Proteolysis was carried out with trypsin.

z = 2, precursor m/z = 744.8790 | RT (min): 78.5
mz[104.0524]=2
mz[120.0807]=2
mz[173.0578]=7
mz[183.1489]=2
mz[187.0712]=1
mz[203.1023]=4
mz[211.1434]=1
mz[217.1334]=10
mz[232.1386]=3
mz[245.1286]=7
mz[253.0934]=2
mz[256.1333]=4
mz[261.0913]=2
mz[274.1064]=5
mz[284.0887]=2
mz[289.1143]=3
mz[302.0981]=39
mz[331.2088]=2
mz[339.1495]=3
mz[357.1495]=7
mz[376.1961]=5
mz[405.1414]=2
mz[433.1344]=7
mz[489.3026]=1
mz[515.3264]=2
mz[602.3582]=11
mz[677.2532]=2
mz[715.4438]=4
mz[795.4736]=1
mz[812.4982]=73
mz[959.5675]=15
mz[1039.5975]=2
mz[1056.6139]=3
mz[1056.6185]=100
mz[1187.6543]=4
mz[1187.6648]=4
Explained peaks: y2 +GR at 232.1386 | y3 +V at 331.2088 | y5 +LA at 515.3264 | y6 +S at 602.3582 | y7 +I at 715.4438 | y8 +P at 812.4982 | y9 +F at 959.5675 | y10 +P at 1056.6185 | y11 +M at 1187.6648 | b2 +N(deam)G at 173.0578 | b3 +E at 302.0981 | b4 +M at 433.1344 | b6 +PF at 677.2532 | y8-17 at 795.4736 | y10-17 at 1039.5975 | b3-18 at 284.0887 | a3 at 274.1064 | a4 at 405.1414 | internal PI-28 at 183.1489 | internal GE at 187.0712 | internal PI at 211.1434 | internal PF-28 at 217.1334 | internal PF at 245.1286 | internal EM at 261.0913 | M immonium at 104.0524 | F immonium at 120.0807
Putative peptide: N(deam)GEMPFPISLAVGR (98%)
Modified residues: deamidation on N1 | Chemical formula: C66H105N17O20S | Backbone bonds with an ion: 10 of 13 | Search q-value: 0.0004 | Neutral mass: 1487.743 Da